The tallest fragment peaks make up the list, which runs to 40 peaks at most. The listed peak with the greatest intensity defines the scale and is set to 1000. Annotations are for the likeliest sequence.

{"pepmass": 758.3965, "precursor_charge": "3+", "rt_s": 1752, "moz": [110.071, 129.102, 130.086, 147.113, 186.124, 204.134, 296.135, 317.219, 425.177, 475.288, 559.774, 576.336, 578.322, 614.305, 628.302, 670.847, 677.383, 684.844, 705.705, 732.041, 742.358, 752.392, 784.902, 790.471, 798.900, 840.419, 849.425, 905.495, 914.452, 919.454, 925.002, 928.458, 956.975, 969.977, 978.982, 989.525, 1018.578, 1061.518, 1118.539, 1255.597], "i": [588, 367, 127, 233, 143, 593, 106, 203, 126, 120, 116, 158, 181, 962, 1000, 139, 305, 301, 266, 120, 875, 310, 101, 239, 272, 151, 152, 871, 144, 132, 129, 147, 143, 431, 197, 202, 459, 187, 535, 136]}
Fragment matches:
- 147.113: y1 +K
- 204.134: y2 +G
- 317.219: y3 +L
- 475.288: y5 +GT
- 576.336: y6 +T
- 677.383: y7 +T
- 790.471: y8 +I
- 905.495: y9 +D
- 1018.578: y10 +I
- 578.322: y11(2+) +H
- 925.002: y17(2+)
- 989.525: y18(2+) +E
- 705.705: y19(3+) +H
- 296.135: b3 +GTH
- 425.177: b4 +E
- 914.452: b8
- 1061.518: b9 +F
- 1118.539: b10 +G
- 559.774: b10(2+)
- 1255.597: b11 +H
- 628.302: b11(2+)
- 684.844: b12(2+) +I
- 742.358: b13(2+) +D
- 798.900: b14(2+) +I
- 849.425: b15(2+) +T
- 928.458: b17(2+) +TG
- 978.982: b18(2+) +T
- 129.102: y1-18
- 130.086: y1-17
- 186.124: y2-18
- 840.419: b15-18(2+)
- 919.454: b17-18(2+)
- 969.977: b18-18(2+)
- 752.392: precursor-18(3+)
- 110.071: imm(H)
Interpretation: GTHEYRGLFGHIDITTGTLGK (99%)
PTMs: none
Chemical formula: C101H157N29O31
Explained intensity: 88%
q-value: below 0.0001
Observed mass: 2272.168 Da
Residues the ladder does not order: G1-T2, Y5-L8

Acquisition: Organism: Akkermansia muciniphila ATCC BAA-835. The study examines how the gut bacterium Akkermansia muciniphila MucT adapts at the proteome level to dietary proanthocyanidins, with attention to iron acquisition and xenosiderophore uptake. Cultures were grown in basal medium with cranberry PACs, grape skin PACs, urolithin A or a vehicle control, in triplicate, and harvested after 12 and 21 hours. Sample details: strain: MucT (ATCC BAA-835); material: cells; medium: basal medium; treatment: vehicle control; time: 21 h. Enzyme used for proteolysis: trypsin. The instrument in this experiment was Orbitrap Exploris 480; ions were fragmented by HCD.